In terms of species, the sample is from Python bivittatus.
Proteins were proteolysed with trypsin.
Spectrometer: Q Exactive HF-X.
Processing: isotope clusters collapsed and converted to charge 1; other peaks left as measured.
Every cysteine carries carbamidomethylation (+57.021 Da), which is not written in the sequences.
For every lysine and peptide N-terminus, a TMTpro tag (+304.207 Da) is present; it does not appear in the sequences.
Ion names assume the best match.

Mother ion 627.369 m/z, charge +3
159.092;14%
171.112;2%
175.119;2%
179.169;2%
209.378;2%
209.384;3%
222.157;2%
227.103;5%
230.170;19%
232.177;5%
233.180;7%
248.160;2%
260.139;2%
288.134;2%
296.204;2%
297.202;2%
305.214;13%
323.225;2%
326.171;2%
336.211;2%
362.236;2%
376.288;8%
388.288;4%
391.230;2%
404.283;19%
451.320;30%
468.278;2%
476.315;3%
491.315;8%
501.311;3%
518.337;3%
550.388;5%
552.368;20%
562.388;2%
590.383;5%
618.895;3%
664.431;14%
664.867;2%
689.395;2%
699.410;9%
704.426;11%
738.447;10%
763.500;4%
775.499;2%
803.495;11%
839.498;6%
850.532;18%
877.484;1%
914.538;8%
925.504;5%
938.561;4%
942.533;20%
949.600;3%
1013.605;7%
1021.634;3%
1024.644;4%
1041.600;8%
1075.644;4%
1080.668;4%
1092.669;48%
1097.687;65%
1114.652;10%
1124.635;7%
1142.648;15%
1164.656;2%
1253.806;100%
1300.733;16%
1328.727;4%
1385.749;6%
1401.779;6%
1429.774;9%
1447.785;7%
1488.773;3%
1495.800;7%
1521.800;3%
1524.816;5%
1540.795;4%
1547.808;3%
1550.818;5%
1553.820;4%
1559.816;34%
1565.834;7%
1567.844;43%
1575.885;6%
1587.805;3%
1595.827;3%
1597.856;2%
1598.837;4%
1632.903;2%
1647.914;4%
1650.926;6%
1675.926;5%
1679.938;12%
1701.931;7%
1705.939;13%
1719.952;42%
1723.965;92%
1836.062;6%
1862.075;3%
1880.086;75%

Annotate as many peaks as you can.
imm. W 159.092
whole tag 305.214
b1 362.236
y1 451.320
b2-NH3 501.311
b2 518.337
y2 552.368
b9(2+) 664.867
b4-NH3 699.410
y3 738.447
y4 839.498
a6 914.538
b6-NH3 925.504
y5 938.561
b6 942.533
a7 1013.605
b7 1041.600
a8 1114.652
b8-H2O 1124.635
b8 1142.648
y7 1164.656
a9 1300.733
b9 1328.727
a10 1401.779
b10 1429.774
p 1880.086

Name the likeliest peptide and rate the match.
GRPTPEVTWTK
How sure: near certain
Close rivals: none in contention

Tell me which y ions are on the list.
y1, y2, y3, y4, y5 and y7.

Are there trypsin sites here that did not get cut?
The peptide contains none.

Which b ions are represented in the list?
b1, b2, b6, b7, b8, b9 and b10.